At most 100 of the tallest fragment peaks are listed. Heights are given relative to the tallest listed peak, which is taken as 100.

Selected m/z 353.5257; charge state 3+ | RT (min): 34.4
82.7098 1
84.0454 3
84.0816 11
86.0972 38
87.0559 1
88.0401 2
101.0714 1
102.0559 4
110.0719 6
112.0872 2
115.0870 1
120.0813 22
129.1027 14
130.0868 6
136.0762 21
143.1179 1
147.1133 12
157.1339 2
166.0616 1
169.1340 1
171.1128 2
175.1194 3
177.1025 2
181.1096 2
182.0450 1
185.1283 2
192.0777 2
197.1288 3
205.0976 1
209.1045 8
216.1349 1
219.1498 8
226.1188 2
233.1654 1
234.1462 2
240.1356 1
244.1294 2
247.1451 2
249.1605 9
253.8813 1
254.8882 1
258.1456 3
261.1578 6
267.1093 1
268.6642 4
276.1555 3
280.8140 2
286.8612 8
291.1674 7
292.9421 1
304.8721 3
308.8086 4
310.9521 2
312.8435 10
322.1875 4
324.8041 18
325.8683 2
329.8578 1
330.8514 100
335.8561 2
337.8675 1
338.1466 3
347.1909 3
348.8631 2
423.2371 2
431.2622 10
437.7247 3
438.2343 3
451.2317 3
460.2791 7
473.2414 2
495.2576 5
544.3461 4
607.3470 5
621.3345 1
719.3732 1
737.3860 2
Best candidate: LAHEIGFGSK
Confidence: 99%
PTMs: none | Chemical formula: C48H75N13O14 | Error: -0.4 ppm | Intensity explained: 36% | Bonds covered: 9 of 9 | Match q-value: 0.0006 | Source protein: Parkinson disease protein 7 (PARK7, Q99497) | Location: 113-122 | Observed mass: 1057.555 Da | Specificity: one end was not made by the enzyme | Order not fixed by the main ion series: none
Interpreted peaks:
y(1)	147.1133
y(2)	234.1462
y(3)	291.1674
y(4)	438.2343
y(5)	495.2576
y(7)	737.3860
y(8)²⁺	437.7247
y(9)²⁺	473.2414
b(2)	185.1283
b(3)	322.1875
b(4)	451.2317
b(4)²⁺	226.1188
b(6)	621.3345
y(1)-H2O	129.1027
y(1)-NH3	130.0868
y(2)-H2O	216.1349
y(7)-H2O	719.3732
a(2)	157.1339
a(4)	423.2371
internal AHE	338.1466
imm. E-H2O	84.0454
imm. K-NH3	84.0816
imm. L/I	86.0972
imm. E	102.0559
imm. H	110.0719
imm. F	120.0813

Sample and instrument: The sample originates from Homo sapiens. Conditions of this sample: time: 7 h; method: label-free. The peptides come from proteins digested with trypsin. Fragmented by HCD.